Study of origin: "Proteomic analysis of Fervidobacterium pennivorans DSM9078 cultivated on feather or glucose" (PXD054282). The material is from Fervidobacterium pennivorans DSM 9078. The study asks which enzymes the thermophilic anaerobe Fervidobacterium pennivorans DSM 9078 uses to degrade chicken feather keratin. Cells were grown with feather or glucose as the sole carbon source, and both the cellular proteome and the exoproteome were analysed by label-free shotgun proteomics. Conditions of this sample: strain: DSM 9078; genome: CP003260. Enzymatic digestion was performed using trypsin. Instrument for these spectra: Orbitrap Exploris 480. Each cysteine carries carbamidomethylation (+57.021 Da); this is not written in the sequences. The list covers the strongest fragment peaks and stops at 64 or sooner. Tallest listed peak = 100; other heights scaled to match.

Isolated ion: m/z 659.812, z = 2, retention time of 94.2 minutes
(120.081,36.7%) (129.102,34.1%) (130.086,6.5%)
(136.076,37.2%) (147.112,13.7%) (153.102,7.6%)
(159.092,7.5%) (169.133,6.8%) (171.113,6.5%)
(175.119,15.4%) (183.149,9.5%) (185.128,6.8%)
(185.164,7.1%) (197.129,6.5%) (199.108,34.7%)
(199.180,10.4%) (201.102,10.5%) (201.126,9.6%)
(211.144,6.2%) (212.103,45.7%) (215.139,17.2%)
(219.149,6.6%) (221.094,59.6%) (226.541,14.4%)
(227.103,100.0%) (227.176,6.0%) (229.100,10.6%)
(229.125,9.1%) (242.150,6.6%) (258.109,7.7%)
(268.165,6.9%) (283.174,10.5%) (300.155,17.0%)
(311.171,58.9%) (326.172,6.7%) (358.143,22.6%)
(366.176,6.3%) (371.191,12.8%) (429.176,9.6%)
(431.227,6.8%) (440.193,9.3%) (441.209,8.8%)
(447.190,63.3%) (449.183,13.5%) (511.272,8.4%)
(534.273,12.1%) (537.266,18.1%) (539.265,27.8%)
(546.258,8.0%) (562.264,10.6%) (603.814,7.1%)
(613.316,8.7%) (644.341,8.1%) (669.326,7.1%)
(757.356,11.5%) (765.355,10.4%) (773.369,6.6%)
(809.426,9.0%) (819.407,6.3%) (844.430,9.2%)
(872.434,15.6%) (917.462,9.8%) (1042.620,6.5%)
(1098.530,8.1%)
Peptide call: YGLPMPNVPEMA
Est. probability: 0.99
Formula: C59H91N13O17S2; Explained intensity: 38%; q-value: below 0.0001; Neutral mass: 1317.609 Da; Order not fixed by the main ion series: Y1-G2, L3-P4, P6-N7, P9-E10, M11-A12
Peak identities:
m/z 136.08: immonium Y
m/z 221.09: b2
m/z 268.17: internal GLP
m/z 311.17: internal PNV
m/z 326.17: internal VPE
m/z 358.14: internal PEM
m/z 429.18: y4-H2O
m/z 431.23: b4
m/z 447.19: y4
m/z 534.27: a5
m/z 537.27: internal PNVPE
m/z 539.27: internal PMPNV
m/z 546.26: y5
m/z 562.26: b5
m/z 757.36: y7
m/z 773.37: b7
m/z 872.43: b8
m/z 1098.53: b10